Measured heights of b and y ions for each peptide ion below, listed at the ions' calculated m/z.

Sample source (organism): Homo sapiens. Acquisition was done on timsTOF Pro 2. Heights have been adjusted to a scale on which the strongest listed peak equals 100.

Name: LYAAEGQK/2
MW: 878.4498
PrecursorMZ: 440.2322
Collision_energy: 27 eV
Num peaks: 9
277.155 3 b2
332.193 7 y3
348.192 9 b3
461.235 18 y4
532.273 31 y5
603.310 100 y6
605.293 2 b6
733.352 5 b7
766.373 91 y7

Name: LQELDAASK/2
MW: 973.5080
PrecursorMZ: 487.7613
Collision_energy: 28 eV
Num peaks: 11
234.145 9 y2
242.150 4 b2
305.182 6 y3
371.193 5 b3
376.219 13 y4
491.246 20 y5
599.304 2 b5
604.330 31 y6
733.373 100 y7
741.378 2 b7
861.431 29 y8

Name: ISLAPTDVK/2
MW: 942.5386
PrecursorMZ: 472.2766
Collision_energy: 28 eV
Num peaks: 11
201.123 13 b2
246.181 12 y2
314.207 11 b3
361.208 9 y3
385.245 11 b4
462.256 11 y4
559.309 100 y5
630.346 50 y6
698.372 8 b7
743.430 36 y7
830.462 67 y8